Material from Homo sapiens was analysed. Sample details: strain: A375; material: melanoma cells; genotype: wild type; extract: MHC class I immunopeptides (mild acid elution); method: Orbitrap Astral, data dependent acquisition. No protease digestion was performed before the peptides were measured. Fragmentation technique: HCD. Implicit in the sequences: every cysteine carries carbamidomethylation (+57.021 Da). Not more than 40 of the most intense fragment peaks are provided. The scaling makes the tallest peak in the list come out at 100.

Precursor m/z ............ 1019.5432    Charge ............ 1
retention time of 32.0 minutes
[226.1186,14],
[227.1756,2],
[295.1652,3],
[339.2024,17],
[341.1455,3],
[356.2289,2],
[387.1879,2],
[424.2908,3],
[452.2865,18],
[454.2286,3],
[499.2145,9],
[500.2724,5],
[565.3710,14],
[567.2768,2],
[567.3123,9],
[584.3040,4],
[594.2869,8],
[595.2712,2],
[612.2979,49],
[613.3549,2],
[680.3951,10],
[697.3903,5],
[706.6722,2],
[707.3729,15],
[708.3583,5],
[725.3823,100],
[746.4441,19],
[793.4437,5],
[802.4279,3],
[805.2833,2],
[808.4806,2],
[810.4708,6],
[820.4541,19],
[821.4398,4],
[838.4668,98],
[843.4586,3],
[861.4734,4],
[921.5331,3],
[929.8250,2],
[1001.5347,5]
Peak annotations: b7 = 725.3823 | b8 = 838.4668 | b6 = 612.2979 | y6 = 746.4441 | b8-H2O = 820.4541 | int PQLL = 452.2865 | int PQL = 339.2024 | b7-H2O = 707.3729 | int PQ = 226.1186 | int PQLLL = 565.3710 | b5 = 499.2145 | b6-H2O = 594.2869 | a8 = 810.4708 | b7-NH3 = 708.3583 | a7 = 697.3903 | prec-H2O = 1001.5347 | b8-NH3 = 821.4398 | y7 = 861.4734 | a6 = 584.3040 | int DPQ = 341.1455 | int DPQL = 454.2286 | y7-H2O = 843.4586 | y2 = 295.1652 | b6-NH3 = 595.2712 | int LL = 227.1756
Sequence: GTDPQLLLY
Confidence: 99%
Runners-up: none in contention
PTMs: none
Calculated monoisotopic mass: 1018.5335 Da
Precursor mass error: +2.4 ppm
Share of listed intensity explained: 89%
Cleavages seen: 6 of 8
Protein match: Chondroitin sulfate proteoglycan 4 (CSPG4, Q6UVK1)
Measured neutral mass: 1018.536 Da
Order not shown by the fragments: G1-T2, P4-Q5